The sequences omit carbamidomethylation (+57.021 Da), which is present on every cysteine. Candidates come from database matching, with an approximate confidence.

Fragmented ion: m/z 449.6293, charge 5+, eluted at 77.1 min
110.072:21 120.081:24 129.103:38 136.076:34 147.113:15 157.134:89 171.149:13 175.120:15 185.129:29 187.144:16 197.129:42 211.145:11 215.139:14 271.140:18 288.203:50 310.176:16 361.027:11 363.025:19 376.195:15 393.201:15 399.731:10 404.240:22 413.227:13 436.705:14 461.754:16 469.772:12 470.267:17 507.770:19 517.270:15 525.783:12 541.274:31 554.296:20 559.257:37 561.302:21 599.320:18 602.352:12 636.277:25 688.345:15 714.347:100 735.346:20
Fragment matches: 110.072 (H immonium); 175.120 (y1); 376.195 (y4); 436.705 (y8++); 507.770 (b9++); 559.257 (y11++); 599.320 (b11-NH3++); 636.277 (y6); 735.346 (y7)
Sequence: KSVDKDPMLLSGTHVMEGSGR
Probability correct: 90%
Modified residues: none | Formula: C93H158N28O32S2 | Calculated monoisotopic mass: 2243.1038 Da | Explained intensity: 19% | From protein: Plasma membrane calcium-transporting ATPase 2 (ATP2B2, Q01814) | Position in protein: 250-270 | Organism: Homo sapiens | Neutral mass: 2243.110 Da | Residues the ladder does not order: K1-L9, S11-T13, M16-E17, G18-G20

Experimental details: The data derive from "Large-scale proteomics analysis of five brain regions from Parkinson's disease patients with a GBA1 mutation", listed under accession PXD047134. The sample was obtained from Homo sapiens. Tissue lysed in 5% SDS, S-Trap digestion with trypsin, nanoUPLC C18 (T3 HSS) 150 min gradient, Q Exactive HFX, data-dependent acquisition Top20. Sample conditions: material: brain tissue; clinical group: idiopathic Parkinson's disease. Proteins were subjected to digestion with trypsin. Fragmentation type: HCD.